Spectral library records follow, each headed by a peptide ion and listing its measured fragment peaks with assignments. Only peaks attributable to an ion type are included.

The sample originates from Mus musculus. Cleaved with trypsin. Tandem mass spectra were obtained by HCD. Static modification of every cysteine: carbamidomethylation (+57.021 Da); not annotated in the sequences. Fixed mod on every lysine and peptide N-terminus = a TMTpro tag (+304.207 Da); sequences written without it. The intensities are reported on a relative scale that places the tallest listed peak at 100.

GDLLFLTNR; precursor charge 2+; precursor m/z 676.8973
(175.119,100) "y1"
(477.263,97) "b2"
(703.431,85) "b4"
(876.531,79) "y7"
(850.500,62) "b5"
(120.081,60) "imm F"
(590.348,40) "b3"
(272.135,31) "y2-NH3"
(373.183,24) "y3-NH3"
(390.209,22) "y3"
(963.583,21) "b6"
(158.092,19) "y1-NH3"
(289.162,18) "y2"
(650.361,18) "y5"
(503.293,16) "y4"
ID confidence: high

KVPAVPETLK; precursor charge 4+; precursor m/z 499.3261
(552.375,100) "b5²⁺"
(502.841,60) "b4²⁺"
(451.320,46) "y1"
(418.796,19) "b2²⁺"
(227.103,18) "int PE"
(564.404,16) "y2"
(446.278,14) "y5²⁺"
(437.272,14) "y5-H2O²⁺"
(199.108,11) "int PE-CO"
(328.150,9) "int PET"
(310.140,8) "int PET-H2O"
(891.547,7) "y5"
(706.942,7) "b8-H2O²⁺"
(794.494,7) "y4"
(715.947,6) "b8²⁺"
(776.484,4) "y4-H2O"
(873.536,3) "y5-H2O"
(369.262,3) "b1²⁺"
(282.706,3) "y2²⁺"
(1103.744,2) "b5"
(305.215,2) "intact tag"
(836.586,1) "b2"
ID confidence: high

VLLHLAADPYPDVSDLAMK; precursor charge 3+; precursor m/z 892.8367
(451.320,100) "y1"
(630.451,76) "b3"
(569.351,66) "b8²⁺"
(1279.692,49) "y9"
(1137.693,45) "b8"
(582.361,39) "y2"
(653.398,36) "y3"
(384.259,31) "b4²⁺"
(968.541,30) "y6"
(136.075,27) "imm Y"
(517.367,25) "b2"
(404.283,24) "b1"
(355.161,22) "int AADP"
(476.320,22) "b6²⁺"
(213.087,21) "int DP"
(1539.809,21) "y11"
(440.801,20) "b5²⁺"
(767.507,17) "b4"
(305.215,16) "intact tag"
(699.411,15) "b10²⁺"
(617.879,15) "b9²⁺"
(951.633,15) "b6"
ID confidence: high

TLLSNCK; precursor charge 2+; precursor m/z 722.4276
(812.425,100) "y4"
(632.430,68) "b3"
(406.262,62) "b1"
(519.346,60) "b2"
(925.509,54) "y5"
(1038.593,49) "y6"
(725.394,44) "y3"
(611.351,39) "y2"
(713.914,35) "p-NH3²⁺"
(713.423,33) "p-H2O²⁺"
(719.462,29) "b4"
(833.505,27) "b5"
(451.320,27) "y1"
(305.214,25) "intact tag"
(993.536,17) "b6"
(604.435,11) "a3"
(501.335,9) "b2-H2O"
(965.543,9) "a6"
(491.351,8) "a2"
(378.267,8) "a1"
ID confidence: high

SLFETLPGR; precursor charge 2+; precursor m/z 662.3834
(312.167,100) "y3-NH3"
(543.325,78) "y5"
(882.489,76) "b5"
(329.193,74) "y3"
(781.441,67) "b4"
(995.573,58) "b6"
(175.119,39) "y1"
(653.375,37) "p-H2O²⁺"
(977.562,37) "b6-H2O"
(932.521,35) "y8"
(864.478,34) "b5-H2O"
(392.246,34) "b1"
(819.434,30) "y7"
(652.399,29) "b3"
(505.330,24) "b2"
(442.277,19) "y4"
(672.366,18) "y6"
(967.580,12) "a6"
(305.215,9) "intact tag"
ID confidence: high

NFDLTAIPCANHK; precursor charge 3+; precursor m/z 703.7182
(1030.542,100) "y6"
(966.522,85) "b6"
(515.775,73) "y6²⁺"
(1079.605,59) "b7"
(451.320,59) "y1"
(681.352,47) "b3"
(895.484,29) "b5"
(794.439,26) "b4"
(877.472,21) "b5-H2O"
(948.513,19) "b6-H2O"
(588.378,17) "y2"
(419.258,14) "b1"
(1013.515,13) "y6-NH3"
(305.215,12) "intact tag"
(773.459,10) "y4"
(566.325,9) "b2"
(329.128,8) "int PCA"
(933.491,7) "y5"
(258.091,6) "int PC"
(120.081,6) "imm F"
(580.230,6) "int PCANH"
(1051.610,6) "a7"
ID confidence: high